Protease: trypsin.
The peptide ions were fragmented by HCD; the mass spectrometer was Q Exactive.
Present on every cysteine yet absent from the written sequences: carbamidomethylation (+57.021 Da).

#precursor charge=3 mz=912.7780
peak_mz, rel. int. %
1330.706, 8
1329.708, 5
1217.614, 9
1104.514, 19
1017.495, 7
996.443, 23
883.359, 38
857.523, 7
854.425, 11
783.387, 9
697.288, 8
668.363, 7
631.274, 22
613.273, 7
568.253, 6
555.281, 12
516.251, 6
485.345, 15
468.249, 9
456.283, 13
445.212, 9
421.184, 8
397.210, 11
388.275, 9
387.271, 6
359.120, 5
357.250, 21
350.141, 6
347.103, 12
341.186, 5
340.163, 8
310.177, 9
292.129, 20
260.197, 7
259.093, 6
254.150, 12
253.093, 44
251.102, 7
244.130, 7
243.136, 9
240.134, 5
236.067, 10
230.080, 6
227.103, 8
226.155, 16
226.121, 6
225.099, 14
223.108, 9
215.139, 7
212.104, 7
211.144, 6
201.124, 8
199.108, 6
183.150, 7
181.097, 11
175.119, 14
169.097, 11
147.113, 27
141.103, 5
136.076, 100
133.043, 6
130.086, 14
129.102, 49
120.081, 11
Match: GAYQNDEIKHSYIISYADLSASYK
Assignment confidence: 99%
Runners-up: none close
Formula: C123H182N30O41
Calculated mass: 2735.3079 Da
Bonds covered: 13 of 23
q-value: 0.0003
Neutral mass: 2735.312 Da
Order not fixed by the main ion series: G1-Y3, Q4-Y12
Peaks accounted for: 129.102 y1-H2O, 130.086 y1-NH3, 136.076 imm Y, 147.113 y1, 199.108 y3^2+, 292.129 b3, 310.177 y2, 359.120 internal NDE, 397.210 y3, 468.249 y4, 555.281 y5, 613.273 b11-H2O^2+, 668.363 y6, 783.387 y7, 854.425 y8, 1017.495 y9, 1104.514 y10, 1217.614 y11, 1330.706 y12